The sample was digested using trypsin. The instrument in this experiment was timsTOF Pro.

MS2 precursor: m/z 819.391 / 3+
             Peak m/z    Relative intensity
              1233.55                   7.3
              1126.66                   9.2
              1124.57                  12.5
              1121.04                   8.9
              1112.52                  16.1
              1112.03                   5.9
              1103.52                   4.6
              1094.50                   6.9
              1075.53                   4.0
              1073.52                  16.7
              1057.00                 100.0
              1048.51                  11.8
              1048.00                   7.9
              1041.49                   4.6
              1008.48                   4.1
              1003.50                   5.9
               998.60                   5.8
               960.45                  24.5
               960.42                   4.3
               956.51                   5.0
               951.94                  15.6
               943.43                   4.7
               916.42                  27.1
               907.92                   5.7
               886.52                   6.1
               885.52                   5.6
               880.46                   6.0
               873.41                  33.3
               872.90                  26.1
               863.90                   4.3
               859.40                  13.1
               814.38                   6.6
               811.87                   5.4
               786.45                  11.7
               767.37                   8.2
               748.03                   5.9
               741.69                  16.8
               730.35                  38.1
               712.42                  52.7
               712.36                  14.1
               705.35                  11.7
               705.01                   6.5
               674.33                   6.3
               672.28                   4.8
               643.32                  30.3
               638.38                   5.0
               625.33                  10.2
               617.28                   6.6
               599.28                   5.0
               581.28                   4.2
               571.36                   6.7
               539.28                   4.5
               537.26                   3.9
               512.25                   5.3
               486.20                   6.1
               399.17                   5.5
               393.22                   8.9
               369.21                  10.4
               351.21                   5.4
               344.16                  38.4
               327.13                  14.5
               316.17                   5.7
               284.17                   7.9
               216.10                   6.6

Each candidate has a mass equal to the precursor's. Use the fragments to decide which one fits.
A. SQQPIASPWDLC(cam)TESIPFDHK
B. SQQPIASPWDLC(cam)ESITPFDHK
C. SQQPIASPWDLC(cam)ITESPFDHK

(C)
The b and y ion matches total 16 for A, 16 for B and 19 for C.

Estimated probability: 0.99
Fragment matches: {"216.10": "b2", "284.17": "y2", "327.13": "b3-17", "344.16": "b3", "369.21": "internal-PIAS", "399.17": "internal-PWD", "486.20": "internal-SPWD", "512.25": "internal-PWDL", "537.26": "y9^2", "617.28": "y10^2", "625.33": "b6", "643.32": "y5", "672.28": "internal-PWDLC(cam)", "712.36": "b7", "730.35": "y6", "859.40": "y7", "863.90": "y14-18^2", "872.90": "y14^2", "873.41": "y14^2 iso1", "907.92": "y15-17^2", "916.42": "y15^2", "943.43": "y8-17", "951.94": "y16^2", "960.45": "y8", "1008.48": "y17^2", "1048.00": "y18-18^2", "1048.51": "y18-17^2", "1057.00": "y18^2", "1073.52": "y9", "1112.03": "y19-18^2", "1112.52": "y19-17^2", "1121.04": "y19^2", "1233.55": "y10"}